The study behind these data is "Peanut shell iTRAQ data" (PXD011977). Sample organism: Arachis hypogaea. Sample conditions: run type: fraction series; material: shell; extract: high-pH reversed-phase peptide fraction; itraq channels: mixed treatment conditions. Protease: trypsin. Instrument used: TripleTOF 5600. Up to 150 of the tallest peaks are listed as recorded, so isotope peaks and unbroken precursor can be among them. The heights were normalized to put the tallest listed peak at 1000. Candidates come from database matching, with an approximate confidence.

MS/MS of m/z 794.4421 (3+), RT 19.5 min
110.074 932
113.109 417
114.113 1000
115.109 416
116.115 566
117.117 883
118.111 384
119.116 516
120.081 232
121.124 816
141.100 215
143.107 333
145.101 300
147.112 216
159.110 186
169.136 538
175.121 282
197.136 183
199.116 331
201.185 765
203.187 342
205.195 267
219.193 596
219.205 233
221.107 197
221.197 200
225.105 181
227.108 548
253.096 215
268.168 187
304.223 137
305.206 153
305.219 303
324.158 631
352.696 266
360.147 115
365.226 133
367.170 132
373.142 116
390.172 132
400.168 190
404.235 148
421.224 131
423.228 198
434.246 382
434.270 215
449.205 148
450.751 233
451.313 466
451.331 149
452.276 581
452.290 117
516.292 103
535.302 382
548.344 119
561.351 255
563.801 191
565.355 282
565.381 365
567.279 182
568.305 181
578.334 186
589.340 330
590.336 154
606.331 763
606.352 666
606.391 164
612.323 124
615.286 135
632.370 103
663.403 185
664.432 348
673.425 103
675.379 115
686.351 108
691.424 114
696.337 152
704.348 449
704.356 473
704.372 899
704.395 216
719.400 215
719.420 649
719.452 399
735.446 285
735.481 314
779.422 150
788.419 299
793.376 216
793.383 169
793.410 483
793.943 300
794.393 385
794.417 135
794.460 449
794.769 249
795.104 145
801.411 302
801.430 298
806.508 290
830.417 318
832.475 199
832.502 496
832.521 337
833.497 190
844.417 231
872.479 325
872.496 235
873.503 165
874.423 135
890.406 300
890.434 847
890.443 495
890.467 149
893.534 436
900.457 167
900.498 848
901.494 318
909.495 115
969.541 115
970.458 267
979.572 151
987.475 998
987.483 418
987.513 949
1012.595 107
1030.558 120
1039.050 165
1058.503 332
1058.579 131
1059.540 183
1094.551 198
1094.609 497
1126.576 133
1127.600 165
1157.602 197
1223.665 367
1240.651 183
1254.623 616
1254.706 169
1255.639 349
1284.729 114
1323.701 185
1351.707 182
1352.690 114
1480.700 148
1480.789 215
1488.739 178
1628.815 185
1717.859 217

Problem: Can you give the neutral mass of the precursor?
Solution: Computed: 2380.304 Da. Method: (m/z − 1.00728) × 3.

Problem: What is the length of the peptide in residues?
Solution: It contains 16 residues.

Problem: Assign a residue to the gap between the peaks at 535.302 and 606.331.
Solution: The spacing of 71.029 matches alanine (A), whose residue mass is 71.037.

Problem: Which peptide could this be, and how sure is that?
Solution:
1. [+304.2054]-ETALLFDEQHSAAVNK[+304.2054] | very strong

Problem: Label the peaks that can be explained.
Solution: tag reporter (114.113); tag reporter (117.117); b(3) (606.331); b(4) (719.420); tag reporter (116.115); tag reporter (119.116); b(7) (1094.609); b(5) (832.502); y(1) (451.313); y(6) (893.534); tag reporter (113.109); tag reporter (115.109); tag reporter (118.111); b(2) (535.302); b(1) (434.246); b(8) (1223.665); y(3) (664.432); y(4) (735.481); precursor-H2O^3+ (788.419); y(5) (806.508); y(2) (565.355); b(13) (1717.859); a(3) (578.334); a(9) (1323.701); b(12)-H2O (1628.815); b(9) (1351.707); b(10) (1488.739); b(14)-NH3^2+ (900.457); b(6) (979.572); internal HSAA (367.170); a(4) (691.424); y(7)-H2O (1012.595)

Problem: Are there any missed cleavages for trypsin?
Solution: None were missed.

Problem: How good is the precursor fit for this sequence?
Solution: Since the calculated m/z is 794.4355, the error works out to +8.3 ppm.